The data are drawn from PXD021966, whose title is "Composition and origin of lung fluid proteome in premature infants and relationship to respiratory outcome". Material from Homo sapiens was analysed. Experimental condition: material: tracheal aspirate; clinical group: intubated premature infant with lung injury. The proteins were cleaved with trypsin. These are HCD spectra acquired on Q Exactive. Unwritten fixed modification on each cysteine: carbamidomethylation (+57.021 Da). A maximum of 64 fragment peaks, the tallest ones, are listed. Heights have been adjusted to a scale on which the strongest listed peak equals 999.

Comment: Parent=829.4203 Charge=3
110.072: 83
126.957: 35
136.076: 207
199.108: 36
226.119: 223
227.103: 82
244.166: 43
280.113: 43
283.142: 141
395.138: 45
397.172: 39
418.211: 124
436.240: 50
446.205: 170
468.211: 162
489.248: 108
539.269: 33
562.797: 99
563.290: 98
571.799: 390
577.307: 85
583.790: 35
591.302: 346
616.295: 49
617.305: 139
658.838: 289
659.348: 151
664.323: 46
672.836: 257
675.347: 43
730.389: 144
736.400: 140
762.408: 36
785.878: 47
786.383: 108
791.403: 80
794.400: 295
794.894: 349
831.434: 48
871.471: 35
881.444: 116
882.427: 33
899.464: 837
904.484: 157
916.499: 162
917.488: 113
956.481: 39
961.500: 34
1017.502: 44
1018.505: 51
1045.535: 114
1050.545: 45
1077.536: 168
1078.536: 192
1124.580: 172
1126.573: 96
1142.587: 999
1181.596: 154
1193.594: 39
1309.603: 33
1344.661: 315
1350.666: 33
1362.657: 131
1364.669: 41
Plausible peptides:
1) HKLDELYPQGYPESVIQHLGY, 99%
Modified residues: none
Elemental formula: C115H168N28O34
Calculated mass: 2485.2278 Da
Precursor error: +4.5 ppm
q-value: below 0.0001
Source protein: Mesothelin (MSLN, Q13421)
Measured neutral mass: 2485.239 Da
Cleavage: one end was not made by the enzyme
Order not shown by the fragments: H1-L6, P8-Q9, S14-V15, H18-Y21
Fragment assignments:
110.072: 83 (imm H)
126.957: 35 (none)
136.076: 207 (imm Y)
199.108: 36 (int. PE-CO)
226.119: 223 (int. PQ)
227.103: 82 (int. PE)
244.166: 43 (none)
280.113: 43 (none)
283.142: 141 (int. PQG)
395.138: 45 (none)
397.172: 39 (none)
418.211: 124 (none)
436.240: 50 (none)
446.205: 170 (int. YPQG)
468.211: 162 (none)
489.248: 108 (y4)
539.269: 33 (none)
562.797: 99 (b9²⁺)
563.290: 98 (none)
571.799: 390 (y10²⁺)
577.307: 85 (none)
583.790: 35 (none)
591.302: 346 (b10²⁺)
616.295: 49 (none)
617.305: 139 (y5)
658.838: 289 (none)
659.348: 151 (none)
664.323: 46 (b11-NH3²⁺)
672.836: 257 (b11²⁺)
675.347: 43 (none)
730.389: 144 (y6)
736.400: 140 (b6)
762.408: 36 (none)
785.878: 47 (b13²⁺)
786.383: 108 (none)
791.403: 80 (none)
794.400: 295 (y14²⁺)
794.894: 349 (none)
831.434: 48 (none)
871.471: 35 (a7)
881.444: 116 (none)
882.427: 33 (none)
899.464: 837 (b7)
904.484: 157 (none)
916.499: 162 (y8)
917.488: 113 (none)
956.481: 39 (none)
961.500: 34 (none)
1017.502: 44 (none)
1018.505: 51 (none)
1045.535: 114 (y9)
1050.545: 45 (none)
1077.536: 168 (none)
1078.536: 192 (none)
1124.580: 172 (b9)
1126.573: 96 (none)
1142.587: 999 (y10)
1181.596: 154 (b10)
1193.594: 39 (none)
1309.603: 33 (none)
1344.661: 315 (b11)
1350.666: 33 (none)
1362.657: 131 (none)
1364.669: 41 (none)